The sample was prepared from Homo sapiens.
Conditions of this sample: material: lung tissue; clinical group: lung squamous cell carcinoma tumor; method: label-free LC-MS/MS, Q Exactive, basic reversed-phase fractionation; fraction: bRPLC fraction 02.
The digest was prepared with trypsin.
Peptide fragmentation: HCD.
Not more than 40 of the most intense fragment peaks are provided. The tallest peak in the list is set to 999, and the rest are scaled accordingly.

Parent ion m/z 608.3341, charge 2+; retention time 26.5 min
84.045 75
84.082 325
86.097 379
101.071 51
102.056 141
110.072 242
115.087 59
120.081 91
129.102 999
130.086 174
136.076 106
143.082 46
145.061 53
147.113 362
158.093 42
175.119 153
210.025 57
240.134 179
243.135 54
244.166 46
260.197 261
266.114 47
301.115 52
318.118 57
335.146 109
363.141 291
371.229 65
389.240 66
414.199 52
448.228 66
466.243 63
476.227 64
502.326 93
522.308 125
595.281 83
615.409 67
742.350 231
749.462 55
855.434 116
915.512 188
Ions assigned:
84.05 immonium E-H2O
84.08 immonium K-NH3
86.10 immonium L/I
102.06 immonium E
129.10 y1-H2O
130.09 y1-NH3
145.06 a1
147.11 y1
260.20 y2
301.12 GNE internal
371.23 y3-H2O
389.24 y3
414.20 GNEI internal
502.33 y4
522.31 y9 2+
615.41 y5
915.51 y8
Leading candidate: [+43.0058]-EKGNEILELK - 0.99
Modifications: carbamylation on the N-terminus
Elemental formula: C52H90N14O19
Precursor error: +2.4 ppm
Explained intensity: 60%
Organism: Homo sapiens
Observed mass: 1214.654 Da